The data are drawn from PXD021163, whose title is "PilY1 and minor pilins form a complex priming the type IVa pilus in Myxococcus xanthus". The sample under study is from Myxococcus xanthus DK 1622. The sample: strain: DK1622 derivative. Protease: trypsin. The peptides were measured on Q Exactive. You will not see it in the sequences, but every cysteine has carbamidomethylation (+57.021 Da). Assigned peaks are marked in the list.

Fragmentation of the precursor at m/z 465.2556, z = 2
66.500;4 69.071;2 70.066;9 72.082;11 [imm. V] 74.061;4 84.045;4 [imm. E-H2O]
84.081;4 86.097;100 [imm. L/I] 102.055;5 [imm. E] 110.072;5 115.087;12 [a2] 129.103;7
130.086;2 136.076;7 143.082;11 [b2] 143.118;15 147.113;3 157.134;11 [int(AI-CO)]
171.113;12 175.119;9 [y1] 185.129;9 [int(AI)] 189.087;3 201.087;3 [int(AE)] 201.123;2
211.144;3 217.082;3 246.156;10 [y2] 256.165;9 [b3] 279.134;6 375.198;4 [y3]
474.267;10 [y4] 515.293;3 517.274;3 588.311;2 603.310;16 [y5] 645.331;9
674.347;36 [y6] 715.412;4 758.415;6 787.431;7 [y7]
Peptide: AAIAEVEAR (prob. 0.99)
Modified residues: none; Chemical formula: C39H68N12O14; Calculated monoisotopic mass: 928.4978 Da
Probable co-eluting peptide: AVLGAAEAAR (2+), giving b2 171.11, y5 517.27, y6 588.31, y7 645.33, y8 758.42